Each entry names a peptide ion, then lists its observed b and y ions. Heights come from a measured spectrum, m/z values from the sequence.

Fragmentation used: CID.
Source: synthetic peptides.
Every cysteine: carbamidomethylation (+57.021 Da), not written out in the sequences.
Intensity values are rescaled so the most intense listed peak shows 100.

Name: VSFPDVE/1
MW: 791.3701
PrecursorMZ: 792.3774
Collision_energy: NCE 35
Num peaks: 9
247.129 2 y2
334.176 1 b3
362.156 1 y3
431.229 2 b4
459.209 100 y4
546.256 10 b5
606.277 44 y5
645.324 53 b6
693.309 2 y6

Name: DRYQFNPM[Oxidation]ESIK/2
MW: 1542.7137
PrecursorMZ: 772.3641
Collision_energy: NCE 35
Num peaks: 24
260.197 2 y2
272.135 2 b2
347.229 13 y3
435.199 2 b3
461.214 6 b7^2
476.271 4 y4
534.732 4 b8^2
563.257 6 b4
599.253 4 b9^2
642.769 8 b10^2
699.311 2 b11^2
710.326 19 b5
714.851 100 y11^2
720.360 23 y6
824.369 61 b6
834.403 10 y7
921.421 3 b7
981.471 5 y8
1068.457 6 b8
1109.530 1 y9
1197.499 17 b9
1272.593 8 y10
1284.531 13 b10
1397.615 19 b11

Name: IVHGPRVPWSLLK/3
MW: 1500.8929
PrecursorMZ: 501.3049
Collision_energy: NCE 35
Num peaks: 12
213.160 4 b2
350.219 10 b3
372.226 3 y6^2
407.240 1 b4
548.337 7 y9^2
576.848 43 y10^2
621.859 4 b11^2
645.378 100 y11^2
646.392 27 y5
678.401 7 b12^2
694.912 13 y12^2
743.445 3 y6

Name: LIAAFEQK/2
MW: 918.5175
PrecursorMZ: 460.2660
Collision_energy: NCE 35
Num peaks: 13
227.175 26 b2
298.213 5 b3
347.182 1 y6^2
369.250 3 b4
403.724 1 y7^2
404.214 2 y3
516.318 2 b5
551.282 8 y4
622.320 12 y5
645.361 1 b6
693.357 100 y6
773.419 1 b7
806.441 2 y7